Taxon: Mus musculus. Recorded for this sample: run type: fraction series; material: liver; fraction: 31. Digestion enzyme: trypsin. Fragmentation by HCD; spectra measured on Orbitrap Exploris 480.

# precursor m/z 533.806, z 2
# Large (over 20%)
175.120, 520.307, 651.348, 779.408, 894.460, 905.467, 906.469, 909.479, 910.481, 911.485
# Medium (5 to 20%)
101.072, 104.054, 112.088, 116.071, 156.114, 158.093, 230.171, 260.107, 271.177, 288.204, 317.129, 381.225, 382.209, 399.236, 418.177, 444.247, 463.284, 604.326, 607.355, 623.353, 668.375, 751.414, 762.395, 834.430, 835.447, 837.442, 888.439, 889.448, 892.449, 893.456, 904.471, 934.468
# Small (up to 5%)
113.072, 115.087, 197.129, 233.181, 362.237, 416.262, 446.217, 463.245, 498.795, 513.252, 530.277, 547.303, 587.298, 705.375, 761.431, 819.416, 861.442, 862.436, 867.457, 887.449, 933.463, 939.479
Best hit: (tmtpro)-GTGMQIR, probability 99%
Modifications: a TMTpro tag on the N-terminus
Theoretical neutral mass: 1065.5926 Da
Backbone bonds with an ion: 6 of 6
Source protein: DnaJ homolog subfamily A member 1 (Dnaja1, P63037)
Location: 155-161
Order not fixed by the main ion series: none
Identified fragments:
  175.120 y1
  520.307 b3
  651.348 b4
  779.408 b5
  158.093 y1-NH3
  104.054 M immonium
  623.353 a4
  101.072 Q immonium
  271.177 y2-NH3
  112.088 R-NH3 immonium
  751.414 a5
  288.204 y2
  317.129 internal GMQ
  604.326 y5
  418.177 internal TGMQ
  399.236 y3-NH3
  463.284 b2
  705.375 y6
  416.262 y3
  547.303 y4
  587.298 y5-NH3
  362.237 b1
  530.277 y4-NH3